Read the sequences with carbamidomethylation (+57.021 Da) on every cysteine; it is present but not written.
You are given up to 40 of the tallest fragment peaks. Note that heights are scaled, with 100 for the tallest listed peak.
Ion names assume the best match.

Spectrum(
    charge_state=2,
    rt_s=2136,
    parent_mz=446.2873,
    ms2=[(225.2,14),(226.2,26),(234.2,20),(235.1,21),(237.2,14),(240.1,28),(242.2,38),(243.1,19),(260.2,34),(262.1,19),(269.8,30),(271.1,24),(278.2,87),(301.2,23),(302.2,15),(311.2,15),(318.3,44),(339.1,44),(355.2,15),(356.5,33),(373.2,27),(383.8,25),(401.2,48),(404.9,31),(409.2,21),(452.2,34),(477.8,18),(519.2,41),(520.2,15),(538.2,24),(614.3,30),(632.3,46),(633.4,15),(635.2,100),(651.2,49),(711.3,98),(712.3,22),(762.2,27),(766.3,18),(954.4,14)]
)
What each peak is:
y2-H2O: 242.2
y2: 260.2
b3: 278.2
y3-H2O: 355.2
y7++: 356.5
y3: 373.2
y8++: 404.9
b6: 519.2
b6 13C: 520.2
y6: 614.3
b7: 632.3
b7 13C: 633.4
y7: 711.3
y7 13C: 712.3
Match: T[Dehydrated]PPAAVLLK
Est. probability: 90%
Modifications: dehydration on T1; Theoretical neutral mass: 890.5589 Da; Precursor error: +1.2 ppm; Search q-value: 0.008; Organism: Bacillus subtilis; Neutral mass: 890.560 Da; Residues whose order the peaks leave open: A4-V6, L8-K9

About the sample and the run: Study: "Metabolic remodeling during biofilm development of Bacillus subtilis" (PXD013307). Taxon: Bacillus subtilis subsp. subtilis NCIB 3610 = ATCC 6051 = DSM 10. Enzymatic digestion was performed using trypsin. Spectra were acquired by HCD fragmentation. Fragments were measured at unit resolution, so match them within 0.5 m/z.